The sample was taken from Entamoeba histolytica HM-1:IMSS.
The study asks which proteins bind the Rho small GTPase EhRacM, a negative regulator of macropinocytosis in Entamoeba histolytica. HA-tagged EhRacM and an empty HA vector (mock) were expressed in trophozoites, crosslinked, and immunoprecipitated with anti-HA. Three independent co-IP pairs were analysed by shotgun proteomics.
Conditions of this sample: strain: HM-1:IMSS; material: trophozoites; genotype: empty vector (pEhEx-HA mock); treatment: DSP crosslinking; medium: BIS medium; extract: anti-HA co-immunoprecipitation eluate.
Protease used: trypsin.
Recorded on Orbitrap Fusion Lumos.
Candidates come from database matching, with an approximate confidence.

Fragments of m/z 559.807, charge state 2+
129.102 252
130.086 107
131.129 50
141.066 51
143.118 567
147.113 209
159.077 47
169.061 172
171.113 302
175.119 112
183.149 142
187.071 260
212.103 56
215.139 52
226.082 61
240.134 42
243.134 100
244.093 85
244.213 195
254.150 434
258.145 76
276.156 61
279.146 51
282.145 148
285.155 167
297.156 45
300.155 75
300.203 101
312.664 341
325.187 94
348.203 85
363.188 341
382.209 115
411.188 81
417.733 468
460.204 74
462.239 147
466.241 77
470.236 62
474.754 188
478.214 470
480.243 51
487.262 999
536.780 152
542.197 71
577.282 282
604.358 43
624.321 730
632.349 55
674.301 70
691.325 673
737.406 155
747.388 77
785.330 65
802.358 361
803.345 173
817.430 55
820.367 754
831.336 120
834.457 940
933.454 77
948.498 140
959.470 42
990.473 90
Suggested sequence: GLNPIHPSQR
Probability: 99%
Lower-ranked matches: none
Share of listed intensity explained: 45%; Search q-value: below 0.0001; Neutral mass: 1117.599 Da; Order not fixed by the main ion series: G1-L2, P7-Q9
Ion assignments: {"143.118": "a2+", "171.113": "b2+", "175.119": "y1+", "212.103": "internal NP", "285.155": "b3+", "312.664": "y5++", "325.187": "internal LNP", "348.203": "internal PIH", "382.209": "b4+", "417.733": "y7++", "466.241": "y8-NH3++", "470.236": "y4-NH3+", "474.754": "y8++", "487.262": "y4+", "604.358": "a6+", "624.321": "y5+", "632.349": "b6+", "737.406": "y6+", "817.430": "y7-NH3+", "834.457": "y7+", "948.498": "y8+"}
Probable second peptide in the scan: EGIENVDSEK (2+, m/z 560.26): y1+ 147.113, b2+ 187.071, y2+ 276.156, b3+ 300.155, y3+ 363.188, y4+ 478.214, y5+ 577.282, y6+ 691.325, y7+ 820.367, y8+ 933.454, y9+ 990.473